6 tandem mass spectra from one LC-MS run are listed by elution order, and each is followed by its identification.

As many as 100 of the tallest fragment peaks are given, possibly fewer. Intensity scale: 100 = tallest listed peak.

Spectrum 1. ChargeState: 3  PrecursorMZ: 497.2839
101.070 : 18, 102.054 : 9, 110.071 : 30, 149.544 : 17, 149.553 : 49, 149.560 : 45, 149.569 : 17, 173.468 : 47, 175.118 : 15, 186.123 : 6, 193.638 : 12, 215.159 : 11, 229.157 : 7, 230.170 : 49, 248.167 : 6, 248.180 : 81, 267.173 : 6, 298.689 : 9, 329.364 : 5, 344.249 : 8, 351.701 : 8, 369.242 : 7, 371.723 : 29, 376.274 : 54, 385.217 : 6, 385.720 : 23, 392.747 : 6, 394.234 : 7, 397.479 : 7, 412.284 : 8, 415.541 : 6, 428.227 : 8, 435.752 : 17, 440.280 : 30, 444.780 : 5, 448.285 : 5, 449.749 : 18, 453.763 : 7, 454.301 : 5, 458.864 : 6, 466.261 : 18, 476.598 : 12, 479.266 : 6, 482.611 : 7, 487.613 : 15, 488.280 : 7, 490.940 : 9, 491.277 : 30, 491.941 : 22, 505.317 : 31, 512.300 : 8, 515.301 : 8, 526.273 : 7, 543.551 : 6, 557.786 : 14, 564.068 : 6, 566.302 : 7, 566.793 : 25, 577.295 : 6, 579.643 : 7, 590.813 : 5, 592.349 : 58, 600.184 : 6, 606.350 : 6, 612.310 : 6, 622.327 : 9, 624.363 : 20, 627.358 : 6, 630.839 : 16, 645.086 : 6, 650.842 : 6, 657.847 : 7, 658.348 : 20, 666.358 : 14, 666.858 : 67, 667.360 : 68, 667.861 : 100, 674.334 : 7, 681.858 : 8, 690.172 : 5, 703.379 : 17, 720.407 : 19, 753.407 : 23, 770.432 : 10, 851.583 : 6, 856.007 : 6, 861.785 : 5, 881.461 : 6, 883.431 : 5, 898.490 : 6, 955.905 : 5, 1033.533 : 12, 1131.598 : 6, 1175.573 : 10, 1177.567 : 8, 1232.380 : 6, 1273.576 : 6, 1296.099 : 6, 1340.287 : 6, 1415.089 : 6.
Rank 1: [TMT6plex]-RAPSEQSEK[TMT6plex] (confident)
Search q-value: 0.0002; Species: Chaetomium thermophilum; Order taken from the database: P3-E5
Ion assignments: imm(Q) 101.070 | imm(E) 102.054 | b1²⁺ 193.638 | b2²⁺ 229.157 | cleaved tag 230.170 | y4-H2O²⁺ 351.701 | y1 376.274 | b5²⁺ 385.720 | b2-NH3 440.280 | b6²⁺ 449.749 | prec-H2O³⁺ 491.277 | y2 505.317 | b8²⁺ 557.786 | y3 592.349 | b4-NH3 624.363 | y4-NH3 703.379 | y4 720.407 | b5-NH3 753.407 | b5 770.432 | b6-NH3 881.461 | b6 898.490 | y7 1033.533

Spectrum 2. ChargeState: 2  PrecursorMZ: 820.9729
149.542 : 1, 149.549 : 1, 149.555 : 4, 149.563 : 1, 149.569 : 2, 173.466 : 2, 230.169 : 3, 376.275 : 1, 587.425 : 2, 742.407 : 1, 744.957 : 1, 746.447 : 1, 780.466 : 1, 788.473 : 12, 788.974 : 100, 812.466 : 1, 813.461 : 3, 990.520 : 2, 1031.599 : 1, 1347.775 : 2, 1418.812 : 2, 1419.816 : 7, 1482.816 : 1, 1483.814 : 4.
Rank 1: [TMT6plex]-K[TMT6plex]GGMAQM[Oxidation]SK[TMT6plex] (probable)
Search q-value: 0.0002; Species: Chaetomium thermophilum; Order taken from the database: G2-Q6, M7-S8
Ion assignments: cleaved tag 230.169 | y1 376.275 | b1 587.425 | prec-CH4SO²⁺ 788.974 | prec-NH3²⁺ 812.466 | y8-CH4SO 990.520 | b6 1031.599

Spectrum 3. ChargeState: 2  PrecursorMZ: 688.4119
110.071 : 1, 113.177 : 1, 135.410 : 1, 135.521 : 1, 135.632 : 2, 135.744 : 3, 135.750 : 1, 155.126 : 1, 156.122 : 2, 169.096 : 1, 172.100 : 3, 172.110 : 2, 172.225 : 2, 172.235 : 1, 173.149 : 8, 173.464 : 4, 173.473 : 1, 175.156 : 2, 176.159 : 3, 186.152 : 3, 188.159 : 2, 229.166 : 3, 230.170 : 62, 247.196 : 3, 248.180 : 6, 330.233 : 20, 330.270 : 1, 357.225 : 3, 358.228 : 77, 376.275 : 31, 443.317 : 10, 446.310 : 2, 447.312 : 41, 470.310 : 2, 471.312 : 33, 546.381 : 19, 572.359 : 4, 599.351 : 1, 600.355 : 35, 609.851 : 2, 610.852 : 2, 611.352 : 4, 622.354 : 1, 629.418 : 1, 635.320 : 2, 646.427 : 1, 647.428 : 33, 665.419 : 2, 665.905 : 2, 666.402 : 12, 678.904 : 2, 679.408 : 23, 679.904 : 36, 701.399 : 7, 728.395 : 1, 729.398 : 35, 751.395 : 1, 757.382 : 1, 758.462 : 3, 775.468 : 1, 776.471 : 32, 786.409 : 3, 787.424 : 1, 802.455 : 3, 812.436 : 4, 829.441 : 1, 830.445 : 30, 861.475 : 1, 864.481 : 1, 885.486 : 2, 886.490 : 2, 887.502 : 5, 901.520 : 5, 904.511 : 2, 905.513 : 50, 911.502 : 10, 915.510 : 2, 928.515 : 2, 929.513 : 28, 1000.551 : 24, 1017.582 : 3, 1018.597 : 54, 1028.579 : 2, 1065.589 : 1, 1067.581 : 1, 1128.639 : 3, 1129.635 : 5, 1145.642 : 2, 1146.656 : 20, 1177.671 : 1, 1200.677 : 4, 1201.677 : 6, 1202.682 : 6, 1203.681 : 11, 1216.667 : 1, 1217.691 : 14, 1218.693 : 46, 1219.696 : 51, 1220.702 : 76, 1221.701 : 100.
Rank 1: [TMT6plex]-QIEETVAK[TMT6plex] (confident)
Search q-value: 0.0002; Species: Chaetomium thermophilum; Order taken from the database: none
Ion assignments: cleaved tag 230.170 | a1 330.233 | b1 358.228 | y1 376.275 | a2 443.317 | y2 447.312 | b2 471.312 | y3 546.381 | a3 572.359 | b3 600.355 | y4-H2O 629.418 | y4 647.428 | prec-H2O²⁺ 679.408 | prec-NH3²⁺ 679.904 | a4 701.399 | b4 729.398 | y5-H2O 758.462 | y5 776.471 | a5 802.455 | b5-H2O 812.436 | b5 830.445 | y6-H2O 887.502 | a6 901.520 | y6 905.513 | b6-H2O 911.502 | b6 929.513 | b7 1000.551 | y7 1018.597

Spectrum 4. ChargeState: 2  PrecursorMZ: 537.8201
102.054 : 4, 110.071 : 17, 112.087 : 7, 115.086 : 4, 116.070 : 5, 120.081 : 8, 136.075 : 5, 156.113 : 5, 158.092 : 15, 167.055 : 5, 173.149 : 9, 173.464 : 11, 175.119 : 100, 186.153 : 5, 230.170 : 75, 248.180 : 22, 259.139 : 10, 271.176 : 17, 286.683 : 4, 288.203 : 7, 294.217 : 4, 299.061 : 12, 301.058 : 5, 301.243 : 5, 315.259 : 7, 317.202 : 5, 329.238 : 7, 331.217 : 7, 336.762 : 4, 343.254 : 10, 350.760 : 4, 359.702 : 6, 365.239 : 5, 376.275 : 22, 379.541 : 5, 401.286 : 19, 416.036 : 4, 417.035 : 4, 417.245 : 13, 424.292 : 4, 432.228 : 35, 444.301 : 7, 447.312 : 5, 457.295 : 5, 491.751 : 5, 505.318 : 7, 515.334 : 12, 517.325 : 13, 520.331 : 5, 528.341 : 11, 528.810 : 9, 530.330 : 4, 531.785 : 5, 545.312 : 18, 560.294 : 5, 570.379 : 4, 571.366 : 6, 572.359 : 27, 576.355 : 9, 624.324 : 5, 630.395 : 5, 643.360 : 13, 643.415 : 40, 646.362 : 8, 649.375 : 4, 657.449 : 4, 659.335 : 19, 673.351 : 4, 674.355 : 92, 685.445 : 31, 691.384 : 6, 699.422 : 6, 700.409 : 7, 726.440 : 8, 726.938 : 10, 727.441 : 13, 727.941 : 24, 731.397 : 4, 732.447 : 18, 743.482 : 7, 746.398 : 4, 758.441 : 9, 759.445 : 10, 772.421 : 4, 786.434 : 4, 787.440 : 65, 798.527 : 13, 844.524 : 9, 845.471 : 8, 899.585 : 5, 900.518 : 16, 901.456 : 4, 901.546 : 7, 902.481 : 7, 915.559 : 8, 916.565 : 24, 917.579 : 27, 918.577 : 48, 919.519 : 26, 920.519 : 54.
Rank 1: [TMT6plex]-SDIEIIR (confident)
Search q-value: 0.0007; Species: Chaetomium thermophilum; Order taken from the database: none
Ion assignments: imm(E) 102.054 | imm(R-NH3) 112.087 | y1-NH3 158.092 | y1 175.119 | cleaved tag 230.170 | y2-NH3 271.176 | y2 288.203 | b1 317.202 | y3 401.286 | b2 432.228 | prec-H2O²⁺ 528.810 | y4 530.330 | b3 545.312 | y5 643.415 | a4 646.362 | b4 674.355 | y6 758.441 | a5 759.445 | b5 787.440 | b6 900.518

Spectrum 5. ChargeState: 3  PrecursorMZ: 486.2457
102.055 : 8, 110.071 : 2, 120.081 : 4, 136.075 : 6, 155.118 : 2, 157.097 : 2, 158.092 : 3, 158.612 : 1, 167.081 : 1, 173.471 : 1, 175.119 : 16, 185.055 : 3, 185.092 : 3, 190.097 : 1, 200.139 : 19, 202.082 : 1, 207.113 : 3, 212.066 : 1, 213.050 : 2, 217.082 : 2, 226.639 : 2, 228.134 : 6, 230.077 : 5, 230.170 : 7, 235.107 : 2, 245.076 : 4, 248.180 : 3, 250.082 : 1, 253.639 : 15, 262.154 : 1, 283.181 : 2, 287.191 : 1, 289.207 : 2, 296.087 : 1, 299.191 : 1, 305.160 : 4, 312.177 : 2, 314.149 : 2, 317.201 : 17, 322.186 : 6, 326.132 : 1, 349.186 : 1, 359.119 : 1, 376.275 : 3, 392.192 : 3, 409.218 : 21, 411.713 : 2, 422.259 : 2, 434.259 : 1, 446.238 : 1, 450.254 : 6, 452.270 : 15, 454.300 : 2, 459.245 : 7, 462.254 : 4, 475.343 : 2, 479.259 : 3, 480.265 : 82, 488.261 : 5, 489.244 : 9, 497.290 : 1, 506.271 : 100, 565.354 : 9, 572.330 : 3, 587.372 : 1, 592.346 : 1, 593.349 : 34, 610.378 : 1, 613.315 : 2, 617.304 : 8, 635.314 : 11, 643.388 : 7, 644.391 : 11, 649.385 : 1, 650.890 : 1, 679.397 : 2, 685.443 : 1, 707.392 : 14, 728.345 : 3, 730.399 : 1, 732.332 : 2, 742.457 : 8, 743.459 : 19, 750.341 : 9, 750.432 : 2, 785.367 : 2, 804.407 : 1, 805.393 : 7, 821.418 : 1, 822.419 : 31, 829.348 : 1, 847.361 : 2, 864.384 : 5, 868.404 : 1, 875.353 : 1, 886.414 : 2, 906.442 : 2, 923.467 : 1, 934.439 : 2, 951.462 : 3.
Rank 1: [TMT6plex]-SYINDEPSFR (confident)
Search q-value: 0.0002; Species: Chaetomium thermophilum; Order taken from the database: none
Ion assignments: imm(E) 102.055 | imm(F) 120.081 | imm(Y) 136.075 | internal PS-CO 157.097 | y1-NH3 158.092 | internal PS-H2O 167.081 | y1 175.119 | internal PS 185.092 | internal IN-CO 200.139 | internal ND-CO 202.082 | internal SF-CO 207.113 | internal DE-CO 217.082 | internal IN 228.134 | internal ND 230.077 | cleaved tag 230.170 | internal SF 235.107 | internal DE 245.076 | y4²⁺ 253.639 | a1 289.207 | y2-NH3 305.160 | b1 317.201 | y2 322.186 | internal NDE 359.119 | y3-NH3 392.192 | y3 409.218 | a2 452.270 | b2-H2O 462.254 | b2 480.265 | y4-H2O 488.261 | y4 506.271 | a3 565.354 | b3 593.349 | y5-H2O 617.304 | y5 635.314 | a4 679.397 | b4 707.392 | y6-H2O 732.332 | y6 750.341 | b5-H2O 804.407 | b5-NH3 805.393 | b5 822.419 | y7-NH3 847.361 | y7 864.384 | a6 923.467 | b6-NH3 934.439 | b6 951.462

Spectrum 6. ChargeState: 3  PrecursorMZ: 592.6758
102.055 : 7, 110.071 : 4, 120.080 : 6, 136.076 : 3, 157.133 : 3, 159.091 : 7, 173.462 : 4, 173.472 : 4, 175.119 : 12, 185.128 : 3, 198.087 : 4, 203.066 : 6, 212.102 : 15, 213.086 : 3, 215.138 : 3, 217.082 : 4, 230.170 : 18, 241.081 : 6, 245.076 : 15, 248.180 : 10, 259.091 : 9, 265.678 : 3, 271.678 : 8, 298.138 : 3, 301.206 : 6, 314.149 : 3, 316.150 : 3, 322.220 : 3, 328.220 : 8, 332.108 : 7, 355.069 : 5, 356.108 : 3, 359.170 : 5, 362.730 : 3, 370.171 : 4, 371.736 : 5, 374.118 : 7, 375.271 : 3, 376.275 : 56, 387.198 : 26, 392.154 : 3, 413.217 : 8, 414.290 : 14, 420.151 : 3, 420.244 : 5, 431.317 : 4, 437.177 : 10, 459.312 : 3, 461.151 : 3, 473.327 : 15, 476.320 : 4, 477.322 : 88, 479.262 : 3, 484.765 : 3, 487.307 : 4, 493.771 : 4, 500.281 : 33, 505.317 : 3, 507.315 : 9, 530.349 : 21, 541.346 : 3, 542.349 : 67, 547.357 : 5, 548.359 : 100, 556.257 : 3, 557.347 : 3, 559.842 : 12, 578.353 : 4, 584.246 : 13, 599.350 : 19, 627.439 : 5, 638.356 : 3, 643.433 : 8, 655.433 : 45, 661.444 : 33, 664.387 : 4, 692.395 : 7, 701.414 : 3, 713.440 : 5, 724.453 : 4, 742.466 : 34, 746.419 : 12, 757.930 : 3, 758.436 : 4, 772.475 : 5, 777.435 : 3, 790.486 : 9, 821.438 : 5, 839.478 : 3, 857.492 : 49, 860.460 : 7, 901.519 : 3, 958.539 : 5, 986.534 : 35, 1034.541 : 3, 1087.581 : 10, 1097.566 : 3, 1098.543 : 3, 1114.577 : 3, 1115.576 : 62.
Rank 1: [TMT6plex]-ALQLSDEELATK[TMT6plex] (confident)
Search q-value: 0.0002; Species: Chaetomium thermophilum; Order taken from the database: none
Ion assignments: imm(E) 102.055 | internal LA-CO 157.133 | internal LA 185.128 | internal SD 203.066 | internal DE-CO 217.082 | cleaved tag 230.170 | internal EE-H2O 241.081 | internal DE 245.076 | internal EE 259.091 | y3-H2O²⁺ 265.678 | internal LSD-H2O 298.138 | b1 301.206 | internal LSD 316.150 | y4-H2O²⁺ 322.220 | internal SDE 332.108 | internal DEE-H2O 356.108 | internal DEE 374.118 | y1 376.275 | b2 414.290 | y2-H2O 459.312 | internal SDEE 461.151 | y2 477.322 | y3-H2O 530.349 | b3 542.349 | y3 548.359 | a4 627.439 | y4-H2O 643.433 | b4 655.433 | y4 661.444 | b5-H2O 724.453 | b5 742.466 | y5-H2O 772.475 | y5 790.486 | b6-H2O 839.478 | b6 857.492 | y6-H2O 901.519 | a7 958.539 | b7 986.534 | a8 1087.581 | b8-H2O 1097.566 | b8-NH3 1098.543 | b8 1115.576

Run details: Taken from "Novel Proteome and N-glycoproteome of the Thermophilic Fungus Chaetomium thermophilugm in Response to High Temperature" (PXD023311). The sample analysed here came from Thermochaetoides thermophila. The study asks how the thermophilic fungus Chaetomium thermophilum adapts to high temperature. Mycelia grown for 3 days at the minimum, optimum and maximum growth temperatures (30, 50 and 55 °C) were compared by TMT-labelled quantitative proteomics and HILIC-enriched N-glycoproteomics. Sample conditions: strain: CGMCC 3.17990; material: mycelium; medium: CCM medium; time: 3 days growth; temperature: 30, 50 and 55 °C mixed in one TMT set; fraction: 10. Protein digestion was performed with trypsin. Recorded with HCD fragmentation (instrument: Q Exactive Plus).